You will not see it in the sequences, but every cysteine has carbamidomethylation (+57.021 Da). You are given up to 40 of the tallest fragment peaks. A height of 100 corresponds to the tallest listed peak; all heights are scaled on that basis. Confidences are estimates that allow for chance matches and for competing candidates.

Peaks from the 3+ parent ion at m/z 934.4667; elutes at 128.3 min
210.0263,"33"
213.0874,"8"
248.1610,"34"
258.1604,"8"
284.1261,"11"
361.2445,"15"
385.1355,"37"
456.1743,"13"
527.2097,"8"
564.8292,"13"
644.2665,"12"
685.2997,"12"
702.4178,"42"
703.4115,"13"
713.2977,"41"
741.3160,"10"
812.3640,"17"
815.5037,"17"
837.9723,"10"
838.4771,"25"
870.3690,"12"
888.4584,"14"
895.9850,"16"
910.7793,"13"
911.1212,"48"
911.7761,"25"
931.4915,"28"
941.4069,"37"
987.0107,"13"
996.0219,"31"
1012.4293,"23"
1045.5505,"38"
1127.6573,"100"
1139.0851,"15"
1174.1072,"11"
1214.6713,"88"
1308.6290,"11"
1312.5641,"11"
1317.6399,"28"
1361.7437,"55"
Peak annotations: 1127.6573 [y11], 1214.6713 [y12], 1361.7437 [y13], 702.4178 [y7], 713.2977 [b7], 941.4069 [b9], 385.1355 [internal PN[+0.9840]GD], 248.1610 [y2], 1012.4293 [b10], 812.3640 [b8], 815.5037 [y8], 361.2445 [y3], 456.1743 [b5], 987.0107 [y19-17(2+)], 685.2997 [a7], 1312.5641 [b13], 1308.6290 [y25-17(2+)], 284.1261 [b3], 837.9723 [y16(2+)], 527.2097 [b6], 213.0874 [internal PN[+0.9840]]
Sequence: APN[+0.9840]GDAWVEAN[+0.9840]GQKFSPSQIGANVLTK 75%; APN[+0.9840]GDAWVEANGQKFSPSQIGANVLTK picked at isotope +1 15%

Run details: Sample origin: Arabidopsis thaliana. Sample details: material: purified mitochondria from flowers; dose: 100 mM KCl. Digestion enzyme: trypsin. The peptides were measured on Q Exactive.